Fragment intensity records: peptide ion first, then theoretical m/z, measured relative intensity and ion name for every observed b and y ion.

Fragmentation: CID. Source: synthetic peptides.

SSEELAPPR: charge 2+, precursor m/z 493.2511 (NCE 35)
369.224 / 100.0 <y3+>
617.278 / 75.0 <b6+>
440.262 / 34.0 <y4+>
546.241 / 20.0 <b5+>
553.346 / 10.0 <y5+>
449.735 / 8.0 <y8++>
682.388 / 8.0 <y6+>
433.157 / 6.0 <b4+>
175.071 / 2.0 <b2+>
272.172 / 2.0 <y2+>
811.431 / 2.0 <y7+>
304.114 / 1.0 <b3+>
714.330 / 1.0 <b7+>

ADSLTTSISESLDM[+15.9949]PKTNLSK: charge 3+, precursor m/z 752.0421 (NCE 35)
934.503 / 100.0 <y8+>
883.946 / 63.0 <y16++>
733.364 / 53.0 <y13++>
833.422 / 37.0 <y15++>
690.414 / 20.0 <y6+>
789.399 / 18.0 <b8+>
1034.528 / 16.0 <y19++>
991.012 / 12.0 <y18++>
625.326 / 7.0 <y11++>
488.235 / 4.0 <b5+>
387.187 / 3.0 <b4+>
467.755 / 3.0 <y8++>
676.315 / 3.0 <b7+>
876.431 / 3.0 <b9+>
274.103 / 2.0 <b3+>
525.268 / 2.0 <y9++>
589.283 / 2.0 <b6+>
581.810 / 1.0 <y10++>
1005.474 / 1.0 <b10+>
1054.507 / 1.0 <b20++>

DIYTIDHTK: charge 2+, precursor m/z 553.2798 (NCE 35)
439.224 / 100.0 <y7++>
877.441 / 97.0 <y7+>
714.378 / 66.0 <y6+>
613.330 / 29.0 <y5+>
500.246 / 24.0 <y4+>
229.118 / 16.0 <b2+>
495.766 / 12.0 <y8++>
493.229 / 10.0 <b4+>
385.219 / 9.0 <y3+>
392.182 / 9.0 <b3+>
858.399 / 9.0 <b7+>
248.160 / 8.0 <y2+>
959.447 / 4.0 <b8+>
721.340 / 2.0 <b6+>
606.313 / 1.0 <b5+>

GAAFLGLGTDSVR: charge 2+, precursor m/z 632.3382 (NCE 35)
804.421 / 100.0 <y8+>
460.255 / 35.0 <b5+>
917.505 / 28.0 <y9+>
577.294 / 21.0 <y5+>
747.400 / 21.0 <y7+>
361.219 / 15.0 <y3+>
517.277 / 14.0 <b6+>
532.790 / 12.0 <y10++>
687.382 / 12.0 <b8+>
476.246 / 11.0 <y4+>
347.171 / 10.0 <b4+>
568.309 / 6.0 <y11++>
788.430 / 4.0 <b9+>
903.457 / 4.0 <b10+>
603.828 / 3.0 <y12++>
1064.573 / 3.0 <y10+>
1089.557 / 3.0 <b12+>
200.103 / 2.0 <b3+>
274.187 / 2.0 <y2+>
459.256 / 2.0 <y9++>
990.489 / 2.0 <b11+>

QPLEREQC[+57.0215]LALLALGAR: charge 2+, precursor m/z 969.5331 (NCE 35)
735.914 / 100.0 <y13++>
856.977 / 33.8 <y15++>
1185.677 / 26.0 <y11+>
753.389 / 23.4 <b6+>
905.504 / 22.1 <y16++>
1314.720 / 20.8 <y12+>
784.504 / 16.9 <y8+>
713.467 / 13.0 <y7+>
897.588 / 13.0 <y9+>
1057.619 / 13.0 <y10+>
487.299 / 11.7 <y5+>
600.383 / 11.7 <y6+>
800.435 / 9.1 <y14++>
882.477 / 9.1 <b16++>
1763.947 / 7.8 <b16+>
416.262 / 6.5 <y4+>
613.303 / 6.5 <b10++>
1225.599 / 5.2 <b10+>
1338.683 / 5.2 <b11+>
1451.767 / 5.2 <b12+>
1522.805 / 5.2 <b13+>
303.178 / 3.9 <y3+>
669.845 / 3.9 <b11++>
1154.562 / 3.9 <b9+>
1635.889 / 3.9 <b14+>
657.864 / 2.6 <y12++>
726.387 / 2.6 <b12++>
761.906 / 2.6 <b13++>
881.448 / 2.6 <b7+>
1470.821 / 2.6 <y13+>
624.346 / 1.3 <b5+>
846.959 / 1.3 <b15++>

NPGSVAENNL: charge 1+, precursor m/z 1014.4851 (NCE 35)
900.442 / 100.0 <y9+>
883.390 / 41.0 <b9+>
655.305 / 29.0 <b7+>
803.389 / 23.0 <y8+>
769.348 / 21.0 <b8+>
526.262 / 17.0 <b6+>
560.267 / 9.0 <y5+>
455.225 / 7.0 <b5+>
746.368 / 7.0 <y7+>
659.336 / 6.0 <y6+>
489.230 / 3.0 <y4+>
360.188 / 2.0 <y3+>